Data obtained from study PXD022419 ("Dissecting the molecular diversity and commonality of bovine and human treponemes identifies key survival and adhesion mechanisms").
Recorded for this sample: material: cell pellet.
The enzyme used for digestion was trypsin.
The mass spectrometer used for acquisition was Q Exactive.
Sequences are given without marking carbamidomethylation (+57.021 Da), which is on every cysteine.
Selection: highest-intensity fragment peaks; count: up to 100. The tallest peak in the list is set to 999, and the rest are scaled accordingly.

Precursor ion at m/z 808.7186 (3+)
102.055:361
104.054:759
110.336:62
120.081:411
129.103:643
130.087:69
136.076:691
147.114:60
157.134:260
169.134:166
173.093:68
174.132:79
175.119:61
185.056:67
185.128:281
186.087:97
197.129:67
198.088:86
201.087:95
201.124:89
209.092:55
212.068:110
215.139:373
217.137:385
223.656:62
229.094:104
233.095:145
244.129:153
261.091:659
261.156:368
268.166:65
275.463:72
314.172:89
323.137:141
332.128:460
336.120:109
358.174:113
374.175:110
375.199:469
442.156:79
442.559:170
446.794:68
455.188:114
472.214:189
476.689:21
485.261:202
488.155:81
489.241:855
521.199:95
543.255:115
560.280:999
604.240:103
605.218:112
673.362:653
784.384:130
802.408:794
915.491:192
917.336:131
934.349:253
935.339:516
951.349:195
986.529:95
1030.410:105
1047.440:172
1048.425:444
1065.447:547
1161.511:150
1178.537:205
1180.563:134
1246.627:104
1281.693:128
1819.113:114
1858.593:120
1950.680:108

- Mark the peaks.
  102.055 Imm-E
104.054 Imm-M
129.103 y1-H2O
130.087 y1-NH3
136.076 Imm-Y
147.114 y1
157.134 internal AI-CO
173.093 internal AT
185.128 internal AI
186.087 internal NA
197.129 internal TI-H2O
201.087 internal EA
215.139 internal TI
229.094 internal NN
233.095 internal ME-CO
244.129 y2-NH3
261.091 internal ME
261.156 y2
314.172 internal EAI
332.128 internal MEA
336.120 b3
358.174 y3-NH3
374.175 internal IME
375.199 y3
472.214 y4-NH3
485.261 y9-NH3(2+)
489.241 y4
521.199 b5
543.255 y5-NH3
560.280 y5
604.240 b6-H2O
605.218 b6-NH3
673.362 y6
802.408 y7
915.491 y8
934.349 b9-H2O
935.339 b9-NH3
986.529 y9
1047.440 b10-H2O
1048.425 b10-NH3
1065.447 b10
1161.511 b11-NH3
1178.537 b11

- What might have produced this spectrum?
  YGDNATDNTIIMEAIELANNNK [very high]

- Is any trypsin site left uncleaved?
  None were missed.

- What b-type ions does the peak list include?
  b3, b5, b10 and b11.